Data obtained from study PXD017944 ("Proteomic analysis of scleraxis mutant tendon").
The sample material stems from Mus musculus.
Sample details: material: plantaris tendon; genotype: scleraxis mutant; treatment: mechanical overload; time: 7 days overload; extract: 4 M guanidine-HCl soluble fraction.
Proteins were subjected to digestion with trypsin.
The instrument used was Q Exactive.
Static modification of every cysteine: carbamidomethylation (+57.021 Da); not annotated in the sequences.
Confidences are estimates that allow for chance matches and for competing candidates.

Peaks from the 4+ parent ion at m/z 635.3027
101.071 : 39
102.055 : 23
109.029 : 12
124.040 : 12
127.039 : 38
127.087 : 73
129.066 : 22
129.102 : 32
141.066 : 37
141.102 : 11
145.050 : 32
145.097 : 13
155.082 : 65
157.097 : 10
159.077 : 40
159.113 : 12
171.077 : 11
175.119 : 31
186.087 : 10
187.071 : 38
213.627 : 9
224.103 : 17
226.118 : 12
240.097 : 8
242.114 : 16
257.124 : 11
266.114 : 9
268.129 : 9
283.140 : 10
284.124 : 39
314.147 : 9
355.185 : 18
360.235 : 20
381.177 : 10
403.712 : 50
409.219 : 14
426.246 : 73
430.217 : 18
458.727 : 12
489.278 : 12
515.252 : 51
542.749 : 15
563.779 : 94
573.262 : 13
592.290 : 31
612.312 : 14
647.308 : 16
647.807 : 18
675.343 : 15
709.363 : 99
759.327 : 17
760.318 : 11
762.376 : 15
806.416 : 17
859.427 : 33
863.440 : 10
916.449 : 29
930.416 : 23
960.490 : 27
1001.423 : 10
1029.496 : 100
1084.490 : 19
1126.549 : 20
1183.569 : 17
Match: GESGNKGEPGSVGAQGPP[Oxidation]GPSGEEGKR
Est. probability: 0.90
Modifications: oxidation on P18
Chemical formula: C102H164N34O42
Precursor error: +2.9 ppm
Bonds covered: 13 of 26
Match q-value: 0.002
Residues whose order the peaks leave open: G1-E2, S3-K6, G7-E8, P9-Q15, G22-E23, G25-K26
Ion assignments:
y1 +R	175.119
y3 +GK	360.235
y4 +E	489.278
y6 +GE	675.343
y7 +S	762.376
y8 +P	859.427
y8^2+	430.217
y9 +G	916.449
y9^2+	458.727
y10 +P[Oxidation]	1029.496
y10^2+	515.252
y11 +P	1126.549
y11^2+	563.779
y12 +G	1183.569
y12^2+	592.290
b2 +GE	187.071
b6	573.262
b8 +GE	759.327
y13-H2O^2+	647.308
y13-NH3^2+	647.807
a2	159.077
internal PGS-H2O	224.103
internal PGS	242.114
internal GAQ	257.124
internal GEP-H2O	266.114
internal GPP[Oxidation]	268.129
internal QGP	283.140
internal GEP	284.124
internal GAQG	314.147
immonium Q	101.071
immonium E	102.055